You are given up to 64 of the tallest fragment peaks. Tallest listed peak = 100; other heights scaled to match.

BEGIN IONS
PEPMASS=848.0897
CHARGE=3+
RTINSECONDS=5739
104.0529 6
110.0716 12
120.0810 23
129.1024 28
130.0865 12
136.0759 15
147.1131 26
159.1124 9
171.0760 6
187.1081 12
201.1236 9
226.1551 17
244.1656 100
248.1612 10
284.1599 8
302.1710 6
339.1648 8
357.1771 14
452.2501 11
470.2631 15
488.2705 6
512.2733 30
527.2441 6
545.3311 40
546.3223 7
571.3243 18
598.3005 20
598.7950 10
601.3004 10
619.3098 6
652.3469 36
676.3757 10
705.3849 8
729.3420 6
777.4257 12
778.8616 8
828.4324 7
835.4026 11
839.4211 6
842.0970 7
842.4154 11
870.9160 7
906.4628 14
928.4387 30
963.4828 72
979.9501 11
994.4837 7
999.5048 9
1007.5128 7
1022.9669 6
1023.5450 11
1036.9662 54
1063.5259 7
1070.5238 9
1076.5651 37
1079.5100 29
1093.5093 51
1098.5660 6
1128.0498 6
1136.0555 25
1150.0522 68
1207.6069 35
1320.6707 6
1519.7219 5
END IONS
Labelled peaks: y1 147.1131 | y2 244.1656 | y14 1519.7219 | b8 1023.5450 | b8^2+ 512.2733 | b10^2+ 598.3005 | b13^2+ 778.8616 | b14^2+ 835.4026 | b15^2+ 870.9160 | b16^2+ 928.4387 | b17^2+ 979.9501 | b18^2+ 1036.9662 | b19^2+ 1093.5093 | b20^2+ 1150.0522 | y1-H2O 129.1024 | y1-NH3 130.0865 | y2-H2O 226.1551 | y11-NH3^2+ 601.3004 | b6-H2O 777.4257 | b9-NH3 1063.5259 | parent-H2O^3+ 842.0970 | parent-NH3^3+ 842.4154 | Imm-M 104.0529 | Imm-F 120.0810
Candidates, best first:
1. FSTRRFLDGDEMTLADCNLLPK (0.99)
Mods: none
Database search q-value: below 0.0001
Protein: Chloride intracellular channel protein 4 (Clic4, Q9QYB1)
Location: 173-194
Neutral mass: 2541.247 Da
Order not shown by the fragments: F1-D8, G9-D10, E11-T13

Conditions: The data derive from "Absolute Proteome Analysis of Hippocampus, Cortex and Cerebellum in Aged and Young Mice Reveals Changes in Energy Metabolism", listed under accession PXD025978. The sample was prepared from Mus musculus. The protease here was trypsin. The instrument was Q Exactive HF, and the fragmentation method was HCD.